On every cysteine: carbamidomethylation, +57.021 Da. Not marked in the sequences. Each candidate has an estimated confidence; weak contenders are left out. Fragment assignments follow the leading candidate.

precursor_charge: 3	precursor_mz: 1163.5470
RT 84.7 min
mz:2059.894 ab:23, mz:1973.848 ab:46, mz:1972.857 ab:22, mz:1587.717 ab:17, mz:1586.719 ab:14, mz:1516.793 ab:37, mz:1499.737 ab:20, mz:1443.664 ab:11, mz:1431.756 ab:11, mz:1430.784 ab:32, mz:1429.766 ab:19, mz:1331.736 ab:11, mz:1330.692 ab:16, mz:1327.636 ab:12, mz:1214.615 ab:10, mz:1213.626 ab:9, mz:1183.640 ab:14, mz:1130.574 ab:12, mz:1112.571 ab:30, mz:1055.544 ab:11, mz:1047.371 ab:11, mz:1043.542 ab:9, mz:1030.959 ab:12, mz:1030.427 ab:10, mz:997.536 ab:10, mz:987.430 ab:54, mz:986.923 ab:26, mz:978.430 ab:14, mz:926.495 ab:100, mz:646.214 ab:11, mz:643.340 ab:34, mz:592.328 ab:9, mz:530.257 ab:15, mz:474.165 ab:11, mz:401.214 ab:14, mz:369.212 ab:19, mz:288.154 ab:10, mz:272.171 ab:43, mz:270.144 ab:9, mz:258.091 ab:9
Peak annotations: y2 +PR at 272.171, y3 +E at 401.214, y4 +E at 530.257, y5 +L at 643.340, y8 +PSV at 926.495, y9 +E at 1055.544, y10 +G at 1112.571, y11 +T at 1213.626, y12 +N at 1327.636, y15 +SGD at 1586.719, y18 +PCE at 1972.857, y18²⁺ at 986.923, y19 +S at 2059.894, y19²⁺ at 1030.427, b3 +SVT at 288.154, b13 at 1183.640, b13²⁺ at 592.328, b14 +F at 1330.692, b15 +V at 1429.766, b16 +S at 1516.793, y18-NH3²⁺ at 978.430, b3-H2O at 270.144, b4-H2O at 369.212, PC internal at 258.091, SPCE internal at 474.165, PCESGD internal at 646.214, y18²⁺ iso1 at 987.430, y15 iso1 at 1587.717, y18 iso1 at 1973.848
Top candidate: SVTVKPGTVGAGEFVSPCESGDNTGEPSVLEEPR
Confidence: 90%
Modified residues: only the fixed ones | Calculated mass: 3487.6413 Da | Error: -6.3 ppm | Matched intensity: 82% | Cleavages seen: 15 of 33 | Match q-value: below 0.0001 | Order not fixed by the main ion series: S1-T3, V4-E13, P17-E19, S20-D22, P27-V29, P33-R34

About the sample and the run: Sample: Cricetulus griseus. Sample details: strain: CHO-K1 (monoclonal antibody producing); material: cells; medium: SFM-II; treatment: 37 °C (no shift). The proteins underwent trypsin digestion. The instrument in this experiment was Orbitrap Eclipse; ions were fragmented by HCD.